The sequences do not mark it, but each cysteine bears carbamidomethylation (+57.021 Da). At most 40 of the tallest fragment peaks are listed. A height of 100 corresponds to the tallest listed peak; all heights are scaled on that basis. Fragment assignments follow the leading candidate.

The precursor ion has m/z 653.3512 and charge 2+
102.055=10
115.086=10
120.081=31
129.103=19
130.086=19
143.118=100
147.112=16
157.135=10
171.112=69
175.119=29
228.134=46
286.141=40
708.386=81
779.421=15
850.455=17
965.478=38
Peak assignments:
175.12: y1
708.39: y6
779.42: y7
850.46: y8
965.48: y9
171.11: b2
228.13: b3
143.12: a2
286.14: int. GLD
120.08: Imm-F
Rank 1: GLGLDAAPAAFFR [secure]
Molecular formula: C61H92N16O16
Calculated monoisotopic mass: 1304.6877 Da
Mass error: +0.1 ppm
Matched intensity: 85%
Bond coverage: 7 of 12
Neutral mass: 1304.688 Da
Order not shown by the fragments: G1-L2, P8-F12

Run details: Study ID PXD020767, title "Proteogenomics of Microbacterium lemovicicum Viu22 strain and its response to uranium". The analysed material came from Microbacterium sp. LEw-1055. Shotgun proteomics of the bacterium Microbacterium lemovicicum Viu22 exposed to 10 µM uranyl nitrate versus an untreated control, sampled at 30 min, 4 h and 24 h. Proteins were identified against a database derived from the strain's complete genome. Sample details: strain: Viu22. Enzyme: trypsin. Data were collected on Q Exactive HF.